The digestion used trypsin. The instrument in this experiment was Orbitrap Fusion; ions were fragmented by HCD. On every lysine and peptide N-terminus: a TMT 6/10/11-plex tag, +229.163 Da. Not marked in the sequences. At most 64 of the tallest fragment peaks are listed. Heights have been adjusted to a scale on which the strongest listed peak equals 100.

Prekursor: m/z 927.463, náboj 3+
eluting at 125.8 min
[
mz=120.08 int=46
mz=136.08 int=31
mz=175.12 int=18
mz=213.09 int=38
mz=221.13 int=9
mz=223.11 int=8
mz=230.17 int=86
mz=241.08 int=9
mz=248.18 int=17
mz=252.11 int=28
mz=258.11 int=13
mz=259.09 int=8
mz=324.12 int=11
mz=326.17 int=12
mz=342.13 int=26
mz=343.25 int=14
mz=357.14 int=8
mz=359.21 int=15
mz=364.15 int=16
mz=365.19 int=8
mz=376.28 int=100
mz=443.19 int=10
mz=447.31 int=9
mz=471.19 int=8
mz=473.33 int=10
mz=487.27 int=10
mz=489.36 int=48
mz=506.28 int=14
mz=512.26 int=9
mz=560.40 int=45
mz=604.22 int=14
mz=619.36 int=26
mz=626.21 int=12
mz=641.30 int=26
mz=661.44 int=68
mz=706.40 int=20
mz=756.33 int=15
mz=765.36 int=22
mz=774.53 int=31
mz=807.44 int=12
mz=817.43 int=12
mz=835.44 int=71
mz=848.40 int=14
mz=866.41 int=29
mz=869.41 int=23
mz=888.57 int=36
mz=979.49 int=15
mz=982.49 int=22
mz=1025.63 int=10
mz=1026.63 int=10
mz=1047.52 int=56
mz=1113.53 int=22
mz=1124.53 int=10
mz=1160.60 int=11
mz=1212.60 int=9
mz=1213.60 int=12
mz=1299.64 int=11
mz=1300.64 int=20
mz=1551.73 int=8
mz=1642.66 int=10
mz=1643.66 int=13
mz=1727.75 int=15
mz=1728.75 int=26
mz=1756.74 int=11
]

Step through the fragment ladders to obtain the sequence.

Converting the precursor at m/z 927.463 (3+) to neutral mass gives 2779.367 Da.

y ladder, starting at 19.018 for water plus a proton, read from the C-terminus:
y1 175.12: +156.10 = R
y ion 512.26: +337.14 = an unread stretch
y ion 641.30: +129.04 = E
y ion 756.33: +115.03 = D
y ion 869.41: +113.08 = L/I
y ion 982.49: +113.08 = L/I
y ion 1113.53: +131.04 = M
y ion 1212.60: +99.07 = V
y ion 1299.64: +87.04 = S
Interval from the last y ion to the full peptide (MH+): 1480.73 = an unread stretch

b series | from N-terminus | start H+ (1.007):
b1 359.21: +358.20 = E with the terminal +229.16
b2 506.28: +147.07 = F
b3 619.36: +113.08 = L/I
b4 706.40: +87.04 = S
b5 835.44: +129.04 = E
b7 1047.52: +212.08 = possibly D + P (order not shown)
b8 1160.60: +113.08 = L/I

Joining the ladders at b 1160.60 and y 1299.64: 321.14 = an unread stretch

So far the sequence reads EFLSE<gap 212.08>L<gap 321.14>SVMLLDE<gap 337.14>R, with masses in place of the unread parts. L stands for leucine or isoleucine, which have the same mass.

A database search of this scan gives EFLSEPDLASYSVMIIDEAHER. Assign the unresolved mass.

PD accounts for the 212.08 gap (calc. 212.080).
ASY accounts for the 321.14 gap (calc. 321.132).
AHE accounts for the 337.14 gap (calc. 337.139).
Calculated mass 2779.358 Da; observed 2779.367 Da.

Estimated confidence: 99%
Fragment matches:
immonium F: 120.08
immonium Y: 136.08
y(1): 175.12
cleaved tag: 230.17
EPD-H2O internal: 324.12
PDL internal: 326.17
EPD internal: 342.13
b(1): 359.21
b(2): 506.28
y(4): 512.26
b(3): 619.36
y(5): 641.30
b(4): 706.40
y(6): 756.33
a(5): 807.44
b(5)-H2O: 817.43
b(5): 835.44
y(7): 869.41
y(8): 982.49
b(7): 1047.52
y(9): 1113.53
b(8): 1160.60
y(10): 1212.60
y(10) isotope: 1213.60
y(11): 1299.64